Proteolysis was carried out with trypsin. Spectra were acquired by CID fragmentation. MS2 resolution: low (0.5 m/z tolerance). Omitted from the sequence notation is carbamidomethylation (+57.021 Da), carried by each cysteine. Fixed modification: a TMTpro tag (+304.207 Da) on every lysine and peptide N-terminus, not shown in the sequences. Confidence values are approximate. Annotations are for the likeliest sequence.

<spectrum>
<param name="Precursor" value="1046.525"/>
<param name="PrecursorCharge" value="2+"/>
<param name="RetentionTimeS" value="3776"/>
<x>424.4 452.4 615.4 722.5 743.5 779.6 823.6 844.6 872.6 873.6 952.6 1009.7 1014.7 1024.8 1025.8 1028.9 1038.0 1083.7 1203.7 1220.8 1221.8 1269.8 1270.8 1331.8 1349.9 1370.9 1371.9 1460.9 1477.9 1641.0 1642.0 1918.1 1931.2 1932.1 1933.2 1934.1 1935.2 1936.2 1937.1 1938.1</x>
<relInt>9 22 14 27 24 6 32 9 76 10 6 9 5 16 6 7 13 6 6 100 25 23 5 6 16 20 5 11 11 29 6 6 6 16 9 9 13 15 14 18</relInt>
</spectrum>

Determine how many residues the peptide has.
15 residues long.

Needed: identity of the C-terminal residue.
R (arginine).

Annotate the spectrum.
1220.8 is y11, 872.6 is b4, 823.6 is y7, 1641.0 is y14, 722.5 is y6, 1221.8 is y11 13C, 743.5 is b3, 1269.8 is b8, 452.4 is b1, 1370.9 is b9, 1349.9 is y12, 615.4 is b2, 1038.0 is precursor-H2O++, 1460.9 is y13-NH3, 1477.9 is y13, 873.6 is b4 13C, 844.6 is a4, 1009.7 is y9, 424.4 is a1, 1083.7 is b6, 1331.8 is y12-H2O, 1203.7 is y11-NH3, 1918.1 is b14, 1270.8 is b8 13C, 1371.9 is b9 13C

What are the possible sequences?
FYQEPNGETPSSLYR
Reliability: 99%

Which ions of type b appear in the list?
b1, b2, b3, b4, b6, b8, b9 and b14.